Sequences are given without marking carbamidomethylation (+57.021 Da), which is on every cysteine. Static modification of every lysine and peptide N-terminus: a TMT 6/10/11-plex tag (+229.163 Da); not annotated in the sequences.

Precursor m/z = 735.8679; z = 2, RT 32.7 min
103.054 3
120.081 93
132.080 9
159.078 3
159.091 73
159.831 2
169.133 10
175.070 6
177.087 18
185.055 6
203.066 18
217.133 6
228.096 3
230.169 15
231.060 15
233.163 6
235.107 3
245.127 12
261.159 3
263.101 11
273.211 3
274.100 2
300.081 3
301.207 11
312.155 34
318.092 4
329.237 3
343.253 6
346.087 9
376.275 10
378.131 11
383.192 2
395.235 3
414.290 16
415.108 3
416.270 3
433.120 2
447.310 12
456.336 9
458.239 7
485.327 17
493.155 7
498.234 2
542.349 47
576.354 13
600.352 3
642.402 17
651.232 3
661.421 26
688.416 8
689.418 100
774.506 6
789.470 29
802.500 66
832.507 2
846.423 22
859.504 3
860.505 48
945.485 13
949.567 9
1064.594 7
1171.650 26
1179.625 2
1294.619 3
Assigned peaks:
y2 +SA	177.087
b1 +A	301.207
b2 +L	414.290
b3 +A	485.327
b4 +G	542.349
b5 +F	689.418
b6 +L	802.500
b7 +F	949.567
b8 +D	1064.594
b9 +D	1179.625
y2-H2O	159.078
y3-H2O	274.100
a1	273.211
a5	661.421
a6	774.506
internal-DS-CO	175.070
internal-DS-H2O	185.055
internal-DS	203.066
internal-DD	231.060
internal-FL-CO	233.163
internal-FD-CO	235.107
internal-FL	261.159
internal-FD	263.101
internal-DDS-H2O	300.081
internal-DDS	318.092
internal-DDD	346.087
internal-FDD	378.131
internal-DDDS	433.120
internal-FDDD	493.155
F immonium	120.081
tag ion	230.169
Possible identities:
1. ALAGFLFDDDSA	0.99
Precursor mass error: -1.9 ppm
Explained intensity: 58%
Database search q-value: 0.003
Source protein: Chaperone protein ClpB (clpB, A0A5P6NAN9)
Location: 617-628
Organism: Qipengyuania flava
Neutral mass: 1469.721 Da
Stretches of unproven order: S11-A12

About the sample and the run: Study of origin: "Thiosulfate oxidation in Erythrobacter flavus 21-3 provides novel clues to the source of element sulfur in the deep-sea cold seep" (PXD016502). The specimen is from Qipengyuania flava. Sample conditions: strain: 21-3; genome: CP032228; material: cells; genotype: wild type; medium: 2216E marine broth in artificial seawater. The proteins were cleaved with trypsin. Acquisition details: instrument Q Exactive Plus, fragmentation HCD.